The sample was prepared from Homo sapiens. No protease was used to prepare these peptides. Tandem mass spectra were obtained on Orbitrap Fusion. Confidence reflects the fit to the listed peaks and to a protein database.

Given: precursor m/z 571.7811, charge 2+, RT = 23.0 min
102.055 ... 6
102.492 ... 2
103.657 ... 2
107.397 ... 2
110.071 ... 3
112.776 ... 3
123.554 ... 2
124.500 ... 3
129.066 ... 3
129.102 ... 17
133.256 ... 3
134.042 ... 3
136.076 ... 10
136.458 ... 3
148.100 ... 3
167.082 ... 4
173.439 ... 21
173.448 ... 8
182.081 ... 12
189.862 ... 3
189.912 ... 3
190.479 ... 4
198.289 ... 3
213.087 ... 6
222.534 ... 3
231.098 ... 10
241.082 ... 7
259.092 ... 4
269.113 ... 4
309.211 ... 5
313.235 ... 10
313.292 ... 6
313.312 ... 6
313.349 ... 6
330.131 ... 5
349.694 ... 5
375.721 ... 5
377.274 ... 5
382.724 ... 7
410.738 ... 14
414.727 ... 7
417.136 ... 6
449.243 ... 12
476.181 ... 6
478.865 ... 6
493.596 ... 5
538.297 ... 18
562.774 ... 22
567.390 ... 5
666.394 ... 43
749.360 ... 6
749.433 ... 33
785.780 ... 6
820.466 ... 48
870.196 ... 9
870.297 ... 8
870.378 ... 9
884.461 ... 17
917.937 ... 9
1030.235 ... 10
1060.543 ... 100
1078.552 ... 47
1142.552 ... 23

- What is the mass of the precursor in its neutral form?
  1141.548 Da; that is (m/z − 1.00728) times 2.

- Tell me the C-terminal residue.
  That is tyrosine (Y).

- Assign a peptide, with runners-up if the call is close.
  {"EEAM[Oxidation]KRLSY": 0.99}

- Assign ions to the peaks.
  a1 at 102.055, immonium Y at 136.076, y1 at 182.081, a2 at 231.098, b2-18 at 241.082, b2 at 259.092, y2 at 269.113, b3 at 330.131, y4 at 538.297, parent-18^2+ at 562.774, y5 at 666.394, y6-64 at 749.433, y7-64 at 820.466, y7 at 884.461, parent at 1142.552

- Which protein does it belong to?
  Laminin subunit gamma-2 (LAMC2, Q13753), residues 970 to 978.

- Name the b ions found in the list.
  b2 and b3.

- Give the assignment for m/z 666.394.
  Peak m/z 666.394 -> y5: the last 5 residues (KRLSY), charge 1+.

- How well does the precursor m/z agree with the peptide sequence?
  The m/z should be 571.7792 in theory, so the error is +3.4 ppm.